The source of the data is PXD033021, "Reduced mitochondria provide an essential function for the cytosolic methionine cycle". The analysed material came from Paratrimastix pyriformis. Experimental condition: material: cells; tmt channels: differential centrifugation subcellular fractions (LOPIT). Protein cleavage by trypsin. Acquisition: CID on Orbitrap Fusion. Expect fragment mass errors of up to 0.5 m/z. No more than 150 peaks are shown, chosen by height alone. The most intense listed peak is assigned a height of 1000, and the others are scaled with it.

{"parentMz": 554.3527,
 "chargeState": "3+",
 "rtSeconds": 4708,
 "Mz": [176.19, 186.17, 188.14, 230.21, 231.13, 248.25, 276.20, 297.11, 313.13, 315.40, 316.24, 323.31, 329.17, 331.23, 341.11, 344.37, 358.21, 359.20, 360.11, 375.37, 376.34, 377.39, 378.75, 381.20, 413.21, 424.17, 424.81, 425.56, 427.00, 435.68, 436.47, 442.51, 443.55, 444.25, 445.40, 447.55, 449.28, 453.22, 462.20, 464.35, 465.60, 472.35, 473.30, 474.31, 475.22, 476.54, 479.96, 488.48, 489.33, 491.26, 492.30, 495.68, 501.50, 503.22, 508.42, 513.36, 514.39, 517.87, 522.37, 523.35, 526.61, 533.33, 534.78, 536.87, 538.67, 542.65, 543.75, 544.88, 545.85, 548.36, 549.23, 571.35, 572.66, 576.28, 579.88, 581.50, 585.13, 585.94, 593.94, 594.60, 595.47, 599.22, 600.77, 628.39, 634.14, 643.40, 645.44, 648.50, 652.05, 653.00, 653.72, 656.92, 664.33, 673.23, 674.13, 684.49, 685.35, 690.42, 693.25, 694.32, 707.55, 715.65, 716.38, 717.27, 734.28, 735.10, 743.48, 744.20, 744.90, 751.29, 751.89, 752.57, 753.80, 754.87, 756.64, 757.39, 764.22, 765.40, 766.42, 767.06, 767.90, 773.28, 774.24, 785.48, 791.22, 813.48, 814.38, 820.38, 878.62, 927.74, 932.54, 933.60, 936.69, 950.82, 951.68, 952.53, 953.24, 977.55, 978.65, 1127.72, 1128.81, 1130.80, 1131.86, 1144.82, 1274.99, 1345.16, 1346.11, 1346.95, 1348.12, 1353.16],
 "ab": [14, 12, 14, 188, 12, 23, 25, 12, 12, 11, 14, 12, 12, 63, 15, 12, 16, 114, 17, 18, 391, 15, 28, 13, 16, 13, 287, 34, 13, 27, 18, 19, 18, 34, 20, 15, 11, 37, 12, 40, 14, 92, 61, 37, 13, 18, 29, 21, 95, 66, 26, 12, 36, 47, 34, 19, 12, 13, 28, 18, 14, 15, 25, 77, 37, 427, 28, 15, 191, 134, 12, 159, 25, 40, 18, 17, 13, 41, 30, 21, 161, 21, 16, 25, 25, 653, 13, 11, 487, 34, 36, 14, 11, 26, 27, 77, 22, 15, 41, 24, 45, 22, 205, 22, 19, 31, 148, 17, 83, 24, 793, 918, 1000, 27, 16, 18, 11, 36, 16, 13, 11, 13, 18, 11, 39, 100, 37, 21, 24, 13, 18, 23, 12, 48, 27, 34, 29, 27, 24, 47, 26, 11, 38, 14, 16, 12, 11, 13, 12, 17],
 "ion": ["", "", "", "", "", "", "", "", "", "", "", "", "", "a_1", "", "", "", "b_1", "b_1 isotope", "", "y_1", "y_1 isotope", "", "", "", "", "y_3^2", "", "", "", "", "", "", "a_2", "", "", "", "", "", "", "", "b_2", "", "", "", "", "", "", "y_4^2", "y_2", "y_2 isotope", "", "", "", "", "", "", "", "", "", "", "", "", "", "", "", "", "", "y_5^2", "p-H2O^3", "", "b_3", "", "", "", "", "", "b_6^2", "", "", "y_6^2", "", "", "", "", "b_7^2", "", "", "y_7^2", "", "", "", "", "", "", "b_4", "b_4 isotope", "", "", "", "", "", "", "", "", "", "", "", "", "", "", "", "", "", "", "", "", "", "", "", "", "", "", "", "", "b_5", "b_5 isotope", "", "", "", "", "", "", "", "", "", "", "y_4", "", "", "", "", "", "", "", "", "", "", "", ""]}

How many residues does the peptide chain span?
Residues: 8.

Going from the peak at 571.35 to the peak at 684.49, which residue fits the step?
Spacing 113.14 -> leucine or isoleucine (L/I), residue mass 113.08.

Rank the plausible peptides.
(tmt)-ELVIEK(tmt)DK(tmt) - 99%